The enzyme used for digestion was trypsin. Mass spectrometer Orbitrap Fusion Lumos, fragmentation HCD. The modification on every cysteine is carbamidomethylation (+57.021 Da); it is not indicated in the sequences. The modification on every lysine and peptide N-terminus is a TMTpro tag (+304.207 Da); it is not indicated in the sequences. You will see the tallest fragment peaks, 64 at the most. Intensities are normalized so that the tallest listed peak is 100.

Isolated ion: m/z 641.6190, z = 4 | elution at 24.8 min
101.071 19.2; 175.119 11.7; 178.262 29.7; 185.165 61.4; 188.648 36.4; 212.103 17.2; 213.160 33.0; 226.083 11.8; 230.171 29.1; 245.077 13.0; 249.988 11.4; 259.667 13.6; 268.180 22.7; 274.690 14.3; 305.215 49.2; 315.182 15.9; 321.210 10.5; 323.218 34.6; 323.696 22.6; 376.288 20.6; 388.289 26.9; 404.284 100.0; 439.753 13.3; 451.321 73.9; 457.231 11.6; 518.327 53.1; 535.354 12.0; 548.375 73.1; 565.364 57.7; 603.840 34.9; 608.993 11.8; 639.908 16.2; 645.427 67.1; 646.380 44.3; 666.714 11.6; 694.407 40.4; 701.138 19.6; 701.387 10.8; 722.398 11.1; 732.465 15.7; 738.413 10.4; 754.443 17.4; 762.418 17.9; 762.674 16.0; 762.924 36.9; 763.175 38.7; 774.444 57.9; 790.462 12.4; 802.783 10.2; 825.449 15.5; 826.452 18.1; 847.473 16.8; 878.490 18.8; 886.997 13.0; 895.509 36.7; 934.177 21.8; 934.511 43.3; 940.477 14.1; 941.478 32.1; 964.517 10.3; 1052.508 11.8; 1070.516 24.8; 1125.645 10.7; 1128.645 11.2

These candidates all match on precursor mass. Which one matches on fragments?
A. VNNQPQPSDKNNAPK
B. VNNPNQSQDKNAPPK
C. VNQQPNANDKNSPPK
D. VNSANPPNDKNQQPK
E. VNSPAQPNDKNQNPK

It is C, VNQQPNANDKNSPPK. b and y ions matched in the spectrum: 5 for A, 7 for B, 13 for C, 6 for D and 6 for E.

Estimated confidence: confident, 99%
Peaks accounted for:
mz,ion
101.07,Q immonium
274.69,y2++
305.22,intact tag
323.22,y3++
376.29,a1
404.28,b1
451.32,y1
518.33,b2
548.38,y2
639.91,y6++
645.43,y3
646.38,b3
732.47,y4
754.44,y8++
774.44,b4
887.00,y11-NH3++
895.51,y11++